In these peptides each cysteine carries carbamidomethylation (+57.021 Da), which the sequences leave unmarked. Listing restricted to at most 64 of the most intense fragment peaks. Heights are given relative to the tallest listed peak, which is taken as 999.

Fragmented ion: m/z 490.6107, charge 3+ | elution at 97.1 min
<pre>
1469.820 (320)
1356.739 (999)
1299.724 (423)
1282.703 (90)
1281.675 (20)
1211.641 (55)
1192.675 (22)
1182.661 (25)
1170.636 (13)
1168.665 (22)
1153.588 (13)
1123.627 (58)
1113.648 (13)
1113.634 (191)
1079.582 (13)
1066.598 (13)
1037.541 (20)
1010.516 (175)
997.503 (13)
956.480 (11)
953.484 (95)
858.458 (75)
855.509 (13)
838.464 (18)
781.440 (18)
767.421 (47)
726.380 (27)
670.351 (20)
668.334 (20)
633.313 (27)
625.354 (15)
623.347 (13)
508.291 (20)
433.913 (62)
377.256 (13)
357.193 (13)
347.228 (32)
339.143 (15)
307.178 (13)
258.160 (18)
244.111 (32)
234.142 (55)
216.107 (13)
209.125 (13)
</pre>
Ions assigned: 234.142 (y2), 347.228 (y3), 858.458 (y8), 1113.634 (y10), 1299.724 (y11), 1356.739 (y12), 357.193 (b3), 838.464 (b7), 1281.675 (y11-H2O), 1282.703 (y11-NH3), 670.351 (y12-NH3++), 1469.820 (precursor), 244.111 (GW internal)
Best candidate: LGWVRPELGDLSK (99%)
PTMs: none | Theoretical neutral mass: 1468.8038 Da | Precursor error: +4.4 ppm | Explained intensity: 72% | Backbone bonds with an ion: 7 of 12 | Order not fixed by the main ion series: V4-R5, P6-E7, L8-D10, S12-K13

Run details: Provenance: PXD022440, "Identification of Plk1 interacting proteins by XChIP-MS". The sample derives from Xenopus laevis. The study asks which chromatin-bound and nuclear proteins interact with Polo-like kinase 1 during unperturbed DNA replication in Xenopus egg extracts. Sperm nuclei replicated in extract for 15 or 60 minutes were cross-linked, their chromatin was sheared, and it was immunoprecipitated with anti-Plk1 or pre-immune control serum before shotgun proteomics. Sample conditions: material: chromatin immunoprecipitate from sperm nuclei replicated in egg extract; extract: formaldehyde cross-linked chromatin immunoprecipitation, in-gel tryptic digest. Protein cleavage by trypsin. Instrument = TripleTOF 4600.